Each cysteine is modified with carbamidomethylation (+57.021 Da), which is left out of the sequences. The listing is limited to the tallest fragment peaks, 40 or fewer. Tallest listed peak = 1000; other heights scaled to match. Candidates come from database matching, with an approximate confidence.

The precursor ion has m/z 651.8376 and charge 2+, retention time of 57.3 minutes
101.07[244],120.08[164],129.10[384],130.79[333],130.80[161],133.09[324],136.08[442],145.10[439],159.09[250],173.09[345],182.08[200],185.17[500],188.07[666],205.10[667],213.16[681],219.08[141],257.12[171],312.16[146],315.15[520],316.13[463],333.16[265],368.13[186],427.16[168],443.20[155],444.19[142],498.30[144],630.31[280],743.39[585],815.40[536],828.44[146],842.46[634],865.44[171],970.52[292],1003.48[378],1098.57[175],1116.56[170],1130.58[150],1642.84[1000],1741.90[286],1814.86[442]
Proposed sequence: TAEEKAIVQQW, 99%
Mods: none
Calculated mass: 1301.6616 Da
Matched intensity: 41%
Bond coverage: 6 of 10
Organism: Homo sapiens
Measured neutral mass: 1301.661 Da
Peak identities: 205.10 is y1 +W; 333.16 is y2 +Q; 1130.58 is y9; 173.09 is b2 +TA; 630.31 is b6; 743.39 is b7 +I; 842.46 is b8 +V; 970.52 is b9 +Q; 1098.57 is b10 +Q; 315.15 is y2-H2O; 316.13 is y2-NH3; 443.20 is y3-H2O; 444.19 is y3-NH3; 145.10 is a2; 101.07 is Imm-Q; 159.09 is Imm-W

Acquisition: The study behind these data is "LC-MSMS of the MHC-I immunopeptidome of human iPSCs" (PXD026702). Taxon: Homo sapiens. No enzymatic digestion preceded the measurement of these peptides. Measurements were performed with Q Exactive HF as the instrument.